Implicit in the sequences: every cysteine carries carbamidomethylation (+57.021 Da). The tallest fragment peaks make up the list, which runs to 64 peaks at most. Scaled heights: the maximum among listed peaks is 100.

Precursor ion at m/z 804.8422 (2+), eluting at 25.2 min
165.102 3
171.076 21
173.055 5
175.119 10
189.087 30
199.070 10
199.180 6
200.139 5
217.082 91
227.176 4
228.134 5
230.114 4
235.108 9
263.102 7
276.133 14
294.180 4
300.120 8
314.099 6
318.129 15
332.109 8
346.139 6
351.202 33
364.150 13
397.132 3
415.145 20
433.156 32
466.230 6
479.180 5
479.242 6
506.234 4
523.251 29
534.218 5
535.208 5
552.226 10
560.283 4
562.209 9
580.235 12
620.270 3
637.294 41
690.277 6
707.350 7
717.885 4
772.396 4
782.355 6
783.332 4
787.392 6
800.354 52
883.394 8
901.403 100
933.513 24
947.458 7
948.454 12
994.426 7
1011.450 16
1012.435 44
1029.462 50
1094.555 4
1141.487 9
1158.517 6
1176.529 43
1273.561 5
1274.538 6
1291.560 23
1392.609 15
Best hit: TDTDFQTYNGDGFK
Certainty: 99%
Other candidates: none in contention
PTMs: none
Chemical formula: C70H97N17O27
Explained intensity: 80%
Cleavages seen: 11 of 13
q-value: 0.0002
Order taken from the database: T1-D2, F13-K14
Peak labels: 173.055 = int GD; 189.087 = a2; 199.070 = b2-H2O; 217.082 = b2; 230.114 = int QT; 235.108 = int DF-CO; 263.102 = int DF; 276.133 = int FQ; 294.180 = y2; 300.120 = b3-H2O; 314.099 = int DTD-H2O; 318.129 = b3; 332.109 = int DTD; 346.139 = int TDF-H2O; 351.202 = y3; 364.150 = int TDF; 415.145 = b4-H2O; 433.156 = b4; 466.230 = y4; 479.180 = int DTDF; 523.251 = y5; 562.209 = b5-H2O; 620.270 = y6-NH3; 637.294 = y6; 690.277 = b6-H2O; 782.355 = y7-H2O; 783.332 = y7-NH3; 800.354 = y7; 883.394 = y8-H2O; 901.403 = y8; 1011.450 = y9-H2O; 1012.435 = y9-NH3; 1029.462 = y9; 1158.517 = y10-H2O; 1176.529 = y10; 1274.538 = y11-NH3; 1291.560 = y11; 1392.609 = y12

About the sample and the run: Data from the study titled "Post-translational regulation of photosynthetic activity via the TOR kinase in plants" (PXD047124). The sample material stems from Nicotiana benthamiana. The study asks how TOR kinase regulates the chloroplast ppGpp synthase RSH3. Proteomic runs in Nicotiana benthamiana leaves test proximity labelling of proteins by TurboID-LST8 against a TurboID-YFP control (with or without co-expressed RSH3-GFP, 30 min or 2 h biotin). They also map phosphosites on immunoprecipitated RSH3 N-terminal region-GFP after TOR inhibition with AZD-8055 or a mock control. Sample details: material: leaf; treatment: biotin labelling; time: 2 h; extract: streptavidin enrichment of biotinylated proteins. Peptides were generated by digestion with trypsin. Mass spectrometer: Q Exactive. Fragmentation method: HCD.